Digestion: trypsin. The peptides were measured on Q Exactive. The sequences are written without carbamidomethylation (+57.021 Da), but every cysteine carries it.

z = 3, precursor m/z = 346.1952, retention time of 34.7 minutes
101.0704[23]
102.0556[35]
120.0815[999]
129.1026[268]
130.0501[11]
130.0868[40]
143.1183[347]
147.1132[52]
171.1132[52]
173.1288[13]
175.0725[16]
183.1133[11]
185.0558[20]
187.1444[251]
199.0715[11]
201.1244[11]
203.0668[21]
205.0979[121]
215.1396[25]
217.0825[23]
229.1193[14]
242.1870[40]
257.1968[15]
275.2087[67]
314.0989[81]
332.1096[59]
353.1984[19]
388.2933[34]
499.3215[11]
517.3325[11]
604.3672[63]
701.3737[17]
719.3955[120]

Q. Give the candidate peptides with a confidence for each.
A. {"FGLDSELKK": "99%"}

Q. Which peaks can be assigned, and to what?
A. {"Imm-E": 102.0556, "Imm-F": 120.0815, "y1-H2O": 129.1026, "y1-NH3": 130.0868, "internal GL-CO": 143.1183, "y1": 147.1132, "internal GL": 171.1132, "internal DS-CO": 175.0725, "internal DS-H2O": 185.0558, "internal SE-H2O": 199.0715, "internal LD-CO": 201.1244, "internal DS": 203.0668, "b2": 205.0979, "internal SE": 217.0825, "internal LD": 229.1193, "internal LK": 242.1870, "y2-H2O": 257.1968, "y2": 275.2087, "internal DSE-H2O": 314.0989, "internal DSE": 332.1096, "y3": 388.2933, "y4-H2O": 499.3215, "y4": 517.3325, "y5": 604.3672, "y6": 719.3955}